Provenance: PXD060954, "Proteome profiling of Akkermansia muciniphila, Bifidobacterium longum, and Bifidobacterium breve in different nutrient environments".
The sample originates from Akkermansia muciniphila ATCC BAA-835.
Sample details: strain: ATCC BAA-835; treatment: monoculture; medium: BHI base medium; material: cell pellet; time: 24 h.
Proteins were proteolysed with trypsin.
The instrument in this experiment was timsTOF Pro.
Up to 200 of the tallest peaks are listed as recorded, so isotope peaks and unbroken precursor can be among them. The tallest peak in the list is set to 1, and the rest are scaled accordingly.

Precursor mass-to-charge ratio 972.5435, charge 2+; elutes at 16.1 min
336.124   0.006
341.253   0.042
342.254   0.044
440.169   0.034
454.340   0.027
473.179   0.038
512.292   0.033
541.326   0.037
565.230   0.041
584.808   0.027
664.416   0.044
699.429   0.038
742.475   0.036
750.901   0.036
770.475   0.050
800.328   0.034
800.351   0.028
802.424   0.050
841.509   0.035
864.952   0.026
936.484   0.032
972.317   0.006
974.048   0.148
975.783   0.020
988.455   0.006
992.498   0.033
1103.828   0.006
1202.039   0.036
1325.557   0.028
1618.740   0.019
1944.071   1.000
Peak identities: 541.326: y5+, 802.424: y16++, 341.253: b3+, 454.340: b4+, 699.429: b7+, 770.475: b8+, 841.509: b9+, 750.901: b15++, 742.475: a8+, 1944.071: prec+
Best hit: KIVLASSAAIYGDNPTVPK
Confidence: fairly high, 90%
PTMs: none
Formula: C88H146N22O27
Calculated monoisotopic mass: 1943.0728 Da
Mass error: -0.2 ppm
Matched intensity: 66%
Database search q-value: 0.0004
Species: Akkermansia muciniphila